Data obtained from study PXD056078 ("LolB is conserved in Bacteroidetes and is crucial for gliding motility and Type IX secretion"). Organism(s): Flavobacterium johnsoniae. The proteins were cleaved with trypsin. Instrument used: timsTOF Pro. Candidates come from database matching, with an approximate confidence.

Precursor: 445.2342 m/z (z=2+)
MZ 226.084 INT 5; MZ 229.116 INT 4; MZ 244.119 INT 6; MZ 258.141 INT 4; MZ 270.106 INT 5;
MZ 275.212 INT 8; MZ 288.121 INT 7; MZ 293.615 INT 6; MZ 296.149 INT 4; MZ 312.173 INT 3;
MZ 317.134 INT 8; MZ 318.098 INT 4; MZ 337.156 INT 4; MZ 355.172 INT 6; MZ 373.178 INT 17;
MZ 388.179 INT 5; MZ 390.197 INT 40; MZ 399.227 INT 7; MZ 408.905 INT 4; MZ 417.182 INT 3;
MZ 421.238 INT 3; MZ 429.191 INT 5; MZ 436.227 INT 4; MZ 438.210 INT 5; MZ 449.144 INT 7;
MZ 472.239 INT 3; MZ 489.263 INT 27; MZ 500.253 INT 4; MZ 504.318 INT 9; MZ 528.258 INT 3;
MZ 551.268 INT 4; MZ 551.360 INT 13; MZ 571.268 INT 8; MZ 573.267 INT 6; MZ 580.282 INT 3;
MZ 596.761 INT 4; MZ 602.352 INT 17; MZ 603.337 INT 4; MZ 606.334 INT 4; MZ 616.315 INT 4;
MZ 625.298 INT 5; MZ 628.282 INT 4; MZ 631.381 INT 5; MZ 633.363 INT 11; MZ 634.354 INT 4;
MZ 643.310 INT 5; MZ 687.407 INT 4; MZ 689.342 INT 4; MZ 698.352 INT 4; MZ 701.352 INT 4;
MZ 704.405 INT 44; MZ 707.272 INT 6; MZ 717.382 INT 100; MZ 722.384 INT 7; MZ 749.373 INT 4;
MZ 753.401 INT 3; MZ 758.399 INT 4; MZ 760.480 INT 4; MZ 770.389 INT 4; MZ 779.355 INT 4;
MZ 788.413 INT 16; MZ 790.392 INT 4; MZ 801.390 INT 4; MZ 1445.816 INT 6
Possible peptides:
1) TADLVNEK	0.99
Modifications: none
Chemical formula: C37H64N10O15
Theoretical neutral mass: 888.4553 Da
Precursor mass error: -1.6 ppm
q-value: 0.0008
Protein match: DNA gyrase subunit A (gyrA, A0A1J7BSC7)
Organism: Flavobacterium johnsoniae
Measured neutral mass: 888.454 Da
Stretches of unproven order: N6-K8
Fragment annotation:
717.382: y6
390.197: y3
489.263: y4
373.178: y3-17
602.352: y5
788.413: y7
399.227: internal ADLV
288.121: b3
270.106: b3-18
436.227: prec-18^2
229.116: internal DL
770.389: y7-18
258.141: y2-18
472.239: y4-17